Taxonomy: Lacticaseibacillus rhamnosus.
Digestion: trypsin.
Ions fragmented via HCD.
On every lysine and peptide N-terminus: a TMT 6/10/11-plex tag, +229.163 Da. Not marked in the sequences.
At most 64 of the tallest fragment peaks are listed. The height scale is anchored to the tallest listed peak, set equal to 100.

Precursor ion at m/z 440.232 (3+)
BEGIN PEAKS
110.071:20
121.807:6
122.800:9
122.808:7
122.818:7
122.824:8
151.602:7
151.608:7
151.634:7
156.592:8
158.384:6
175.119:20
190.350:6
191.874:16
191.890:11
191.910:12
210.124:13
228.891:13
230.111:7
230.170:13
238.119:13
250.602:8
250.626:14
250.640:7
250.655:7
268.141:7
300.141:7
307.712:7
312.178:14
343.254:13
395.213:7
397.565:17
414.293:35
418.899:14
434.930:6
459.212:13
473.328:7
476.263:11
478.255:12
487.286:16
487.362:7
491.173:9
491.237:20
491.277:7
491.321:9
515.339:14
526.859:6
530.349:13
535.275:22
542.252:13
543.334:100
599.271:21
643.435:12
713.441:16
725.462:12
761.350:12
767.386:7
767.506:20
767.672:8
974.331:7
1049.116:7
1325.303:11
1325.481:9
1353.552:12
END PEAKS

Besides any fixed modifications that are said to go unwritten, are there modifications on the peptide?
Yes, record oxidation on M6 and oxidation on M7.

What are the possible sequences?
IAELGM[+15.9949]M[+15.9949]HR (prob. 99%)

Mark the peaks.
110.071  imm. H
156.592  y2++
175.119  y1
230.111  y3++
230.170  tag ion
312.178  y2
343.254  b1
395.213  y3-CH4SO
414.293  b2
418.899  prec-CH4SO+++
459.212  y3
515.339  a3
542.252  y4-CH4SO
543.334  b3
599.271  y5-CH4SO
713.441  b5

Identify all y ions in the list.
y1, y2 and y3.